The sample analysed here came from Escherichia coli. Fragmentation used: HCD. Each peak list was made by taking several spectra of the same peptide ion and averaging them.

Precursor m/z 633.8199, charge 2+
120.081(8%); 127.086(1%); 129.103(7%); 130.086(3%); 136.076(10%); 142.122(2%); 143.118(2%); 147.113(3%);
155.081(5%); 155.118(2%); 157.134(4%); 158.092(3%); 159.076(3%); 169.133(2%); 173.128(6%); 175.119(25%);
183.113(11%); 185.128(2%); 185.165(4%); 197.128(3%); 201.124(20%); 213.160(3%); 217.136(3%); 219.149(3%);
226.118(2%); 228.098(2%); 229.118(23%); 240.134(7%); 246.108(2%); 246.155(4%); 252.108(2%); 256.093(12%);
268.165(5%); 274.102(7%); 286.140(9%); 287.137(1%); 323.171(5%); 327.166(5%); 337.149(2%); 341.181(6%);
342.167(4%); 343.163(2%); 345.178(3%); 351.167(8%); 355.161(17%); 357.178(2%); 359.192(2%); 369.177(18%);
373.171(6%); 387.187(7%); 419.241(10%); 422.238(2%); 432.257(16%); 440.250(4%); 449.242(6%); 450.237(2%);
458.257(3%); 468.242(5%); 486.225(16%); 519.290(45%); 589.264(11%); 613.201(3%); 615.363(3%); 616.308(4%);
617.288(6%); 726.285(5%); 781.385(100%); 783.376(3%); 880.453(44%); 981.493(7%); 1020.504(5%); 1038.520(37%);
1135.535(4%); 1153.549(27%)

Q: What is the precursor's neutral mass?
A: 1265.625 Da, the result of (m/z minus 1.00728) times 2.

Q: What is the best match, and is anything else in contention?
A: IDGTVFDSSVAR
How sure: 0.99
Alternative assignments: none in contention

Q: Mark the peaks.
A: [(175.119, "y1"), (246.155, "y2"), (432.257, "y4"), (519.290, "y5"), (781.385, "y7"), (880.453, "y8"), (981.493, "y9"), (1038.520, "y10"), (1153.549, "y11"), (229.118, "b2"), (286.140, "b3"), (387.187, "b4"), (158.092, "y1-NH3"), (616.308, "y6-H2O"), (617.288, "y6-NH3"), (1020.504, "y10-H2O"), (1135.535, "y11-H2O"), (369.177, "b4-H2O"), (468.242, "b5-H2O"), (201.124, "a2"), (359.192, "a4"), (159.076, "internal GT"), (256.093, "internal DGT-H2O"), (274.102, "internal DGT"), (345.178, "internal SSVA"), (373.171, "internal DGTV"), (120.081, "Imm-F")]

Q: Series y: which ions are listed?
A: y1, y2, y4, y5, y7, y8, y9, y10 and y11.

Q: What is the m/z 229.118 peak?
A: The ion at m/z 229.118 is b2, corresponding to the first 2 residues (ID), charge 1+.

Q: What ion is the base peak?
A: That peak, m/z 781.385, is y7: the last 7 residues (FDSSVAR), charge 1+.

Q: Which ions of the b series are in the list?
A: b2, b3 and b4.